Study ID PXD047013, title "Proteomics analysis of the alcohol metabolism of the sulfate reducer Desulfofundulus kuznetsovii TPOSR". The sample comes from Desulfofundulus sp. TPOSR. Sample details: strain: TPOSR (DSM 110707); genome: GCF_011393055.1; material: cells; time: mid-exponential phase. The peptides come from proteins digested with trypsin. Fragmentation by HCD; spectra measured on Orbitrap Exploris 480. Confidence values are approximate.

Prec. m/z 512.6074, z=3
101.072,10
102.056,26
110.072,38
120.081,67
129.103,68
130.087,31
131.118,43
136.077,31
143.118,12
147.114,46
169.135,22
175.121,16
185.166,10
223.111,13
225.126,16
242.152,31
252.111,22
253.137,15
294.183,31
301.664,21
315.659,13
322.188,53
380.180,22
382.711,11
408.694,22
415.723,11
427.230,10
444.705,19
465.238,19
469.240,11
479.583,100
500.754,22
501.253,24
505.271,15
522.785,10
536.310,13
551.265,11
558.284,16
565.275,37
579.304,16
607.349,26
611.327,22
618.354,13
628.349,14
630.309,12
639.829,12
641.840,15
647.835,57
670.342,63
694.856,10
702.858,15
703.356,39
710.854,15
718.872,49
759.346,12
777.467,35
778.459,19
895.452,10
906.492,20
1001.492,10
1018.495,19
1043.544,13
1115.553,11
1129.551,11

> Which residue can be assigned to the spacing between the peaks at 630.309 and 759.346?
Here the gap is 129.037, a match for glutamate (E) with its residue mass of 129.043.

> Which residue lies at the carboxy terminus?
That is lysine (K).

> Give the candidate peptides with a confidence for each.
LQHNHEGLAELFK
Conf.: very high, 99%

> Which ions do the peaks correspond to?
{"147.114": "y1", "294.183": "y2", "536.310": "y4", "607.349": "y5", "906.492": "y8", "1043.544": "y9", "579.304": "y10++", "647.835": "y11++", "242.152": "b2", "630.309": "b5", "315.659": "b5++", "759.346": "b6", "380.180": "b6++", "408.694": "b7++", "465.238": "b8++", "500.754": "b9++", "1129.551": "b10", "565.275": "b10++", "129.103": "y1-H2O", "130.087": "y1-NH3", "702.858": "y12-H2O++", "703.356": "y12-NH3++", "225.126": "b2-NH3", "252.111": "internal HN", "101.072": "immonium Q", "102.056": "immonium E", "110.072": "immonium H", "120.081": "immonium F", "501.253": "b9++ isotope"}